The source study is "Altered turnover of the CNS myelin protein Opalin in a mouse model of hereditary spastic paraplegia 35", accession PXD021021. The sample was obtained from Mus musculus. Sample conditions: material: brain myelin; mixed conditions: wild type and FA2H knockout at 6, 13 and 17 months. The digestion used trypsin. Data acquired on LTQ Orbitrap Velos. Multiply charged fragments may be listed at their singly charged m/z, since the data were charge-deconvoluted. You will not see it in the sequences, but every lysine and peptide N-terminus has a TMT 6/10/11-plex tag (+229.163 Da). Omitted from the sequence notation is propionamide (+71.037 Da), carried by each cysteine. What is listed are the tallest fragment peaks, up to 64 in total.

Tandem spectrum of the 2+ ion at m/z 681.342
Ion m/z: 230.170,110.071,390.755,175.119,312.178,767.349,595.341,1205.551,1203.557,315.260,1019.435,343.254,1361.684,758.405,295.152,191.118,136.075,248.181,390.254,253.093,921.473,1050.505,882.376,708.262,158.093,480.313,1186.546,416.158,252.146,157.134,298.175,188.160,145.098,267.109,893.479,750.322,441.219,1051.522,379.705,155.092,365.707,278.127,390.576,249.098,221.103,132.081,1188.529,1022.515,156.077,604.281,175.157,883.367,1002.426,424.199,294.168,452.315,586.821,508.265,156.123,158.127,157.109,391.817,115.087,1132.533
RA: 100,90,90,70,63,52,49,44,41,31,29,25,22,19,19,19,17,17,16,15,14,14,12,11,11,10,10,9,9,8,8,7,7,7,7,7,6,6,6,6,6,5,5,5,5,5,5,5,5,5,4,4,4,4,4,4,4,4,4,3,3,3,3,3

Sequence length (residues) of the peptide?
It has 8 residues.

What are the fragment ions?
{"230.17": "whole tag", "110.07": "immonium H", "175.12": "y1", "312.18": "y2", "767.35": "y5", "595.34": "b3", "315.26": "a1", "1019.44": "y7", "343.25": "b1", "1361.68": "p", "758.41": "b4", "295.15": "y2-NH3", "136.08": "immonium Y", "253.09": "int. HD", "921.47": "b5", "1050.51": "b6", "882.38": "y6", "158.09": "y1-NH3", "480.31": "b2", "416.16": "int. HDY", "267.11": "int. EH", "893.48": "a5", "750.32": "y5-NH3", "441.22": "y3", "379.71": "b4++", "249.10": "int. EH-H2O", "1022.52": "a6", "604.28": "y4", "424.20": "y3-NH3", "294.17": "y2-H2O", "452.32": "a2", "157.11": "y1-H2O"}

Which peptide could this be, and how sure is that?
  IHDYYEHR | 99%

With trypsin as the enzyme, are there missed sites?
No missed cleavages.